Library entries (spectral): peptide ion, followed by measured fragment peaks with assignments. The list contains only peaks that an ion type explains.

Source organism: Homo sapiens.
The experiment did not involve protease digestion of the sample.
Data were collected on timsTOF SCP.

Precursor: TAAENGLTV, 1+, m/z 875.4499
• 285.158, 8 [NGL internal]
• 386.206, 18 [NGLT internal]
• 459.224, 6 [a5]
• 469.199, 6 [b5-18]
• 487.217, 27 [b5]
• 503.283, 18 [y5]
• 516.245, 7 [a6]
• 526.225, 12 [b6-18]
• 527.212, 41 [b6-17]
• 544.236, 35 [b6]
• 629.328, 76 [a7]
• 632.331, 17 [y6]
• 639.311, 38 [b7-18]
• 640.298, 73 [b7-17]
• 657.319, 100 [b7]
• 685.357, 9 [y7-18]
• 703.360, 31 [y7]
• 740.362, 25 [b8-18]
• 741.345, 50 [b8-17]
• 758.369, 71 [b8]
• 857.435, 43 [precursor-18]
• 858.432, 94 [precursor-17]
Certainty: 0.99

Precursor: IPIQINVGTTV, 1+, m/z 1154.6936
• 339.206, 42 [PIQ internal]
• 355.230, 7 [IQI internal]
• 452.285, 100 [b4]
• 455.270, 22 [QINV internal]
• 476.273, 12 [y5]
• 565.371, 85 [b5]
• 590.318, 10 [y6]
• 651.415, 6 [a6]
• 662.387, 14 [b6-17]
• 665.401, 43 [PIQINV internal]
• 679.414, 76 [b6]
• 703.410, 13 [y7]
• 750.487, 24 [a7]
• 778.489, 85 [b7]
• 818.481, 7 [b8-17]
• 919.525, 12 [b9-17]
• 936.562, 18 [b9]
• 1037.598, 13 [b10]
• 1137.683, 9 [precursor-17]
Certainty: 0.98

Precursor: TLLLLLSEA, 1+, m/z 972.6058
• 215.140, 6 [b2]
• 306.130, 5 [y3]
• 328.225, 100 [b3]
• 330.169, 4 [LSE internal]
• 340.262, 34 [LLL internal]
• 413.312, 25 [a4]
• 414.321, 3 [a4 iso1]
• 419.218, 5 [y4]
• 423.299, 37 [b4-18]
• 441.308, 89 [b4]
• 443.249, 7 [LLSE internal]
• 453.347, 13 [LLLL internal]
• 526.396, 27 [a5]
• 532.299, 8 [y5]
• 536.381, 43 [b5-18]
• 554.391, 78 [b5]
• 627.374, 4 [y6-18]
• 639.478, 6 [a6]
• 645.385, 6 [y6]
• 649.473, 17 [b6-18]
• 667.478, 11 [b6]
• 736.499, 8 [b7-18]
• 754.506, 6 [b7]
Certainty: 0.99

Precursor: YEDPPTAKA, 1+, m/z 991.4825
• 278.154, 2 [PPT-18 internal]
• 296.168, 2 [PPT internal]
• 408.143, 1 [b3]
• 411.196, 2 [DPPT internal]
• 487.289, 4 [y5]
• 495.297, 3 [PPTAK internal]
• 584.342, 100 [y6]
• 699.373, 4 [y7]
• 703.301, 2 [b6]
• 756.328, 2 [b7-18]
• 774.332, 13 [b7]
• 973.462, 4 [precursor-18]
Certainty: 0.99

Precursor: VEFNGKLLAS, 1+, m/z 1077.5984
• 319.143, 4 [FNG internal]
• 376.193, 4 [b3]
• 412.297, 5 [GKLL internal]
• 448.183, 6 [EFNG internal]
• 490.234, 9 [b4]
• 519.255, 3 [a5]
• 531.352, 12 [y5]
• 547.252, 19 [b5]
• 588.369, 20 [y6]
• 657.329, 7 [b6-18]
• 658.321, 31 [b6-17]
• 675.349, 33 [b6]
• 702.405, 4 [y7]
• 760.429, 25 [a7]
• 770.419, 11 [b7-18]
• 771.420, 27 [b7-17]
• 788.429, 100 [b7]
• 849.487, 12 [y8]
• 873.529, 4 [a8]
• 883.493, 4 [b8-18]
• 901.525, 46 [b8]
• 954.553, 3 [b9-18]
• 972.566, 26 [b9]
• 1059.599, 10 [precursor-18]
Certainty: 0.99